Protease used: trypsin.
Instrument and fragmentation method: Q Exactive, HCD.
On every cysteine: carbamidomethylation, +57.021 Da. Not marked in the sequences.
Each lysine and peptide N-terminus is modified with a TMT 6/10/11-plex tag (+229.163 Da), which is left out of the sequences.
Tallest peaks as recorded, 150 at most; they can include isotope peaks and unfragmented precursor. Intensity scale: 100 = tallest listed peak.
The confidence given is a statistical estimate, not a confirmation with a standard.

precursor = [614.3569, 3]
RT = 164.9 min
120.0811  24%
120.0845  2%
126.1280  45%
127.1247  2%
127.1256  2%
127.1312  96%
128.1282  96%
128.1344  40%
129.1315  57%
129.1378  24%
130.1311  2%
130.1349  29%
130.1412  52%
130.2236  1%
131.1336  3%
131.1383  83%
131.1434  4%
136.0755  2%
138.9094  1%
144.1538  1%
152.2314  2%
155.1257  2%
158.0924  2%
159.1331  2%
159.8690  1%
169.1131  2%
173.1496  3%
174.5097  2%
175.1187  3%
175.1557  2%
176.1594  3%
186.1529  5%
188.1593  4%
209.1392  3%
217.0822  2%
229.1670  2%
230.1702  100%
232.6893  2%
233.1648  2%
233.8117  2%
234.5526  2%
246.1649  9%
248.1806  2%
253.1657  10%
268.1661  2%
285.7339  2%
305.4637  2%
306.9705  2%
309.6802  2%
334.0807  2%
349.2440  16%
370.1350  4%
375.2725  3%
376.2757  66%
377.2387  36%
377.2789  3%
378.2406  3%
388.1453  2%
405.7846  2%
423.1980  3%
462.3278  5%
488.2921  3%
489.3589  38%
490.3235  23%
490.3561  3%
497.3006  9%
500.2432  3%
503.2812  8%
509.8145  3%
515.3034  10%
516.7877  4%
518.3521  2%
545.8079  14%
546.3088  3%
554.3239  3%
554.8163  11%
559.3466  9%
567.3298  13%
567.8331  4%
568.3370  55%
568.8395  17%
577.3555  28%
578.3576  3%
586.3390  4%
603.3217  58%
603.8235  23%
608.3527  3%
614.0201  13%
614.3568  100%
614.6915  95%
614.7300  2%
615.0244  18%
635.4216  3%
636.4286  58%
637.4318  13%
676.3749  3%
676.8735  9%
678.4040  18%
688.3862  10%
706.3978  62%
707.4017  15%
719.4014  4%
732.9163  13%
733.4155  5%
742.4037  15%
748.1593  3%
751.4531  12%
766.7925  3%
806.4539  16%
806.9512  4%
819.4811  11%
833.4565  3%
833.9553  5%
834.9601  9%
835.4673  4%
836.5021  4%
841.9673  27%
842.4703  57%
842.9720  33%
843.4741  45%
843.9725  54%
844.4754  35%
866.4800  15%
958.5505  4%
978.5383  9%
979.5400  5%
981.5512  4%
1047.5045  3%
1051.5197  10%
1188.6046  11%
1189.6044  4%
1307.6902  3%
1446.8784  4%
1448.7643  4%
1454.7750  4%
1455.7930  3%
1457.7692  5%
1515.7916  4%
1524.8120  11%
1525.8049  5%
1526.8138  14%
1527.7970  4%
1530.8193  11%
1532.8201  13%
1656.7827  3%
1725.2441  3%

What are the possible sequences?
FISELRDDFLK
ID confidence: confident, 99%
Next best: none found

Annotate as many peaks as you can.
  120.0811 imm(F)
  126.1280 reporter ion
  127.1247 reporter ion
  127.1256 reporter ion
  127.1312 reporter ion
  128.1282 reporter ion
  128.1344 reporter ion
  129.1315 reporter ion
  129.1378 reporter ion
  130.1311 reporter ion
  130.1349 reporter ion
  130.1412 reporter ion
  131.1336 reporter ion
  131.1383 reporter ion
  131.1434 reporter ion
  217.0822 int(SE)
  230.1702 whole tag
  349.2440 a1+
  376.2757 y1+
  377.2387 b1+
  377.2789 y1+ isotope
  378.2406 b1+ isotope
  462.3278 a2+
  488.2921 b6++
  489.3589 y2+
  490.3235 b2+
  500.2432 int(LRDD)
  503.2812 y6-NH3++
  545.8079 b7++
  546.3088 b7++ isotope
  559.3466 b3-H2O+
  568.3370 y7++
  568.8395 y7++ isotope
  577.3555 b3+
  578.3576 b3+ isotope
  603.3217 b8++
  603.8235 b8++ isotope
  608.3527 precursor-H2O+++
  614.3568 precursor+++
  614.6915 precursor+++ isotope
  615.0244 precursor+++ 2nd isotope
  636.4286 y3+
  637.4318 y3+ isotope
  676.3749 y9++
  678.4040 a4+
  688.3862 b4-H2O+
  706.3978 b4+
  707.4017 b4+ isotope
  732.9163 y10++
  733.4155 y10++ isotope
  751.4531 y4+
  819.4811 b5+
  866.4800 y5+
  958.5505 b6-NH3+
  1188.6046 b8-NH3+
  1189.6044 b8-NH3+ isotope
  1448.7643 b10-NH3+

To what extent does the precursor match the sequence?
The m/z calculates to 614.3573, so the error is -0.6 ppm.

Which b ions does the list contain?
b1, b2, b3, b4, b5, b6, b7 and b8.